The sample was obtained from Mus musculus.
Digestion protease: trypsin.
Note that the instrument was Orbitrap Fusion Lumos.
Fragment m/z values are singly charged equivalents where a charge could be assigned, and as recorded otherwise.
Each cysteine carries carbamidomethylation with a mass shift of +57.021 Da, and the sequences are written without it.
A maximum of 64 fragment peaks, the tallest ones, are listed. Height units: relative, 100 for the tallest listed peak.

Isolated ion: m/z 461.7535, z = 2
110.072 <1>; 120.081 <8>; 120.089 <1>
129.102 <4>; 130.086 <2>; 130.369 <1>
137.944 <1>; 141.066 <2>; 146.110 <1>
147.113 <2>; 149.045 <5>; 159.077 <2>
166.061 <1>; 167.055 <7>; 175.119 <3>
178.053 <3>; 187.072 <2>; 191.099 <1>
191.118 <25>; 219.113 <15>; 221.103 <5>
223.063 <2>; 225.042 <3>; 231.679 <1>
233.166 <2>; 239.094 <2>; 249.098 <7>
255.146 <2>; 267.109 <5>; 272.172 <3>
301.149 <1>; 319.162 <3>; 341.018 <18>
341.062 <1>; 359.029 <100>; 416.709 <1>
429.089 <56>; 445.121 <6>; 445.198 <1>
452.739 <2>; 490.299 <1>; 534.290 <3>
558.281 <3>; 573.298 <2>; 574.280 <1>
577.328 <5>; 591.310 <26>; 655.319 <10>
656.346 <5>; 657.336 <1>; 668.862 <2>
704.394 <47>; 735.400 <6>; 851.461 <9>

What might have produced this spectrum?
AFLGSKGDK
Match confidence: near certain, 99%
Competing matches: -

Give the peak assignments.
{"y7": 704.394, "y6": 591.310, "a2": 191.118, "b2": 219.113, "y8": 851.461, "F immonium": 120.081, "y1-H2O": 129.102, "y3": 319.162, "y5": 534.290, "y1": 147.113, "y6-H2O": 573.298, "y1-NH3": 130.086, "y3-H2O": 301.149, "y6-NH3": 574.280}